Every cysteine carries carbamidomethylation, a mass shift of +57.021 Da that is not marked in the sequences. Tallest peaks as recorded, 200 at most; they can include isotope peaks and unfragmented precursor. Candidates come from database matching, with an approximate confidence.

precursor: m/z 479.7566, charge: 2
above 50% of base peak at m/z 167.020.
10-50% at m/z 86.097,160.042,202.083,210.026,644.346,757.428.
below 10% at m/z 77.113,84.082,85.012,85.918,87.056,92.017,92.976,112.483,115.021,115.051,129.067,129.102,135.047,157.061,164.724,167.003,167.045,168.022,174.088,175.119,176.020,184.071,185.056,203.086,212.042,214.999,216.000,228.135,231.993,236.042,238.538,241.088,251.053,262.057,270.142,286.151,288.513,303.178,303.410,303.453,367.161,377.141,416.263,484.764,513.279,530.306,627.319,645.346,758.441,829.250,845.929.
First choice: SNLNNIQR (99%)
Theoretical neutral mass: 957.4992 Da
Matched intensity: 37%
From protein: CBF1-interacting co-repressor CIR N-terminal domain-containing protein (Dvir\GJ17378, B4LUU1)
Residues: 482-489
Organism: Drosophila virilis
Marked peaks: 202.083 is b(2), 644.346 is y(5), 757.428 is y(6), 86.097 is immonium L/I, 530.306 is y(4), 303.178 is y(2), 175.119 is y(1), 286.151 is y(2)-NH3, 416.263 is y(3), 645.346 is y(5) M+1, 627.319 is y(5)-NH3, 513.279 is y(4)-NH3, 185.056 is b(2)-NH3, 87.056 is immonium N, 184.071 is b(2)-H2O, 174.088 is a(2), 203.086 is b(2) M+1

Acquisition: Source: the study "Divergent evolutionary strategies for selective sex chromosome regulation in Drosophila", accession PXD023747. Biological source: Drosophila virilis. Protein digestion was performed with trypsin. Setup: Q Exactive HF, HCD.